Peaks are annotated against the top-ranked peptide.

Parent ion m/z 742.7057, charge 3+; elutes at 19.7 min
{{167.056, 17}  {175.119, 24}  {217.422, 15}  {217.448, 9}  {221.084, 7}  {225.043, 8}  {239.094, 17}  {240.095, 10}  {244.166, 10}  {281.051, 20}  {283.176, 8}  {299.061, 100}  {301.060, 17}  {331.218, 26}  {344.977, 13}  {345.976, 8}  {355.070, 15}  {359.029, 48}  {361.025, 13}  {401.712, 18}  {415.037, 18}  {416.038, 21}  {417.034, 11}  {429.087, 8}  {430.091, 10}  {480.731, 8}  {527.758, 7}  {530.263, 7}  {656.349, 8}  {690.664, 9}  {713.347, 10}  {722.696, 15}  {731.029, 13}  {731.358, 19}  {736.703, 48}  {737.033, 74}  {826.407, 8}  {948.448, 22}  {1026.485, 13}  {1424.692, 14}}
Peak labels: 175.119 y1 +R, 331.218 y2 +R, 401.712 y6^2+, 527.758 y8^2+ +HD, 480.731 b8^2+, 530.263 b9^2+ +V, 1424.692 b12 +LHD, 948.448 b16^2+, 656.349 y5-18, 736.703 prec-18^3+, 737.033 prec-17^3+
Assignment: GTFSHRHHVLHDQEVDRR - probable
Modifications: none | Formula: C94H144N36O28 | Intensity explained: 34% | Cleavages seen: 6 of 17 | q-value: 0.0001 | Protein match: 2-oxoglutarate dehydrogenase-like, mitochondrial (Ogdhl, E9Q7L0) | Taxon: Mus musculus | Order not shown by the fragments: G1-H8, H11-D12, Q13-D16

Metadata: This sample is of Mus musculus origin. Sample details: strain: NRAS-mutated mouse melanoma cells; material: cultured melanoma cells; medium: HAM F-12 with 10% fetal bovine serum; extract: anti-ARAF immunoprecipitation, on-bead tryptic digest. Peptides were generated by digestion with trypsin. MS2 spectra: HCD, acquired on Q Exactive HF-X.